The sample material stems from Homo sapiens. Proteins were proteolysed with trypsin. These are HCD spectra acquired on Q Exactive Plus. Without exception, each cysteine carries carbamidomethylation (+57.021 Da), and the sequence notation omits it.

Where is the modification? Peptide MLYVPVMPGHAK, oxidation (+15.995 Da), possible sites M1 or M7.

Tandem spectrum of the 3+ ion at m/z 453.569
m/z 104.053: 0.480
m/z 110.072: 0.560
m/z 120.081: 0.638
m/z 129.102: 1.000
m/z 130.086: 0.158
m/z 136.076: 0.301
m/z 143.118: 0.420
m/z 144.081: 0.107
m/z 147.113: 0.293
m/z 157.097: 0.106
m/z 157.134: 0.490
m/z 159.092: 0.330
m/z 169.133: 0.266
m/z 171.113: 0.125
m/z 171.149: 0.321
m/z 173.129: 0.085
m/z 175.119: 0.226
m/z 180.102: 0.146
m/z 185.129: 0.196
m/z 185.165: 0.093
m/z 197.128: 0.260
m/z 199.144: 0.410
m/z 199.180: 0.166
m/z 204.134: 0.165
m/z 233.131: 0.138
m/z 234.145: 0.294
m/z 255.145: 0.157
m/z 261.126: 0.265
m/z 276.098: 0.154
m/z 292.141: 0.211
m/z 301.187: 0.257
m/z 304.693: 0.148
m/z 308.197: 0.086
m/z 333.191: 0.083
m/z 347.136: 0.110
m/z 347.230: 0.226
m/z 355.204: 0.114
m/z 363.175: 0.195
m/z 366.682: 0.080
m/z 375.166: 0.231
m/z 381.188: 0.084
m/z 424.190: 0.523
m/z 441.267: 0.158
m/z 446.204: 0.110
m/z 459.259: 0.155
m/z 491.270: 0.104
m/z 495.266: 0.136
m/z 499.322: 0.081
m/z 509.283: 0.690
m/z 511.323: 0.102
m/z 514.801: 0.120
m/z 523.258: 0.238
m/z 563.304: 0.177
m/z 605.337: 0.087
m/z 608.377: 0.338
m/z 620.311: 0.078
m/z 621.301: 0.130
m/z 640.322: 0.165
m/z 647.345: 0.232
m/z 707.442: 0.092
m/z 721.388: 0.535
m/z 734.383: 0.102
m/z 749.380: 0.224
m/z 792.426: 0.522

Localized to M1: M[Oxidation]LYVPVMPGHAK. b2 at 261.126, b3 at 424.190 and b4 at 523.258 can be matched with the modification on M1, but not with it on M7.

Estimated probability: 0.99
Ions assigned:
* 147.113 = y1
* 509.283 = y5
* 255.145 = y5^2+
* 640.322 = y6
* 261.126 = b2
* 424.190 = b3
* 523.258 = b4
* 620.311 = b5
* 129.102 = y1-H2O
* 130.086 = y1-NH3
* 197.128 = b2-CH4SO
* 459.259 = b4-CH4SO
* 233.131 = a2
* 495.266 = a4
* 292.141 = internal PGH
* 363.175 = internal PGHA
* 104.053 = Imm-M
* 110.072 = Imm-H
* 136.076 = Imm-Y
Probably mixed in: VVVPPLPGK, charge 2, m/z 453.29; its peaks: b2 199.144, y2 204.134, y3 301.187, y5 511.323, y6 608.377, y7 707.442